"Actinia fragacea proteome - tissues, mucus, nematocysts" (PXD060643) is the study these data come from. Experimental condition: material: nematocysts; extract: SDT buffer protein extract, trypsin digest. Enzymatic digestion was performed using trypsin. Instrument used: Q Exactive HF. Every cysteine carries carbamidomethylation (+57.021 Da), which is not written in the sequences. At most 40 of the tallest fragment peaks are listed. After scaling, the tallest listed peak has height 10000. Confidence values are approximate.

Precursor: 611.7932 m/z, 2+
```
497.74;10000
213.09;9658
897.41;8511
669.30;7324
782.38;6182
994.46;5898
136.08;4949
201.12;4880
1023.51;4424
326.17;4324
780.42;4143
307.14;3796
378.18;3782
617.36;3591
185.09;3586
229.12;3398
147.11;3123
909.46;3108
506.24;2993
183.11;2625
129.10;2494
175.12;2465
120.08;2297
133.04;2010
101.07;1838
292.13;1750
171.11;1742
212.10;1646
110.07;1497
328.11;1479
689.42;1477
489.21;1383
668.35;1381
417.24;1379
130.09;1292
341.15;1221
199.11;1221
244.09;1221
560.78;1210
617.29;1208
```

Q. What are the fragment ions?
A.
ion	m/z
y1	147.11
y2	307.14
y3	378.18
y4	506.24
y5	669.30
y6	782.38
y7	897.41
y8	994.46
y8++	497.74
b2	229.12
b3	326.17
y1-H2O	129.10
y1-NH3	130.09
y4-NH3	489.21
a2	201.12
internal DP-CO	185.09
internal DP	213.09
internal YQ	292.13
internal DPD	328.11
internal PDLYQ	617.29
imm Q	101.07
imm C(cam)	133.04
imm Y	136.08

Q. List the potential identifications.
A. LDPDLYQACK
How sure: 99%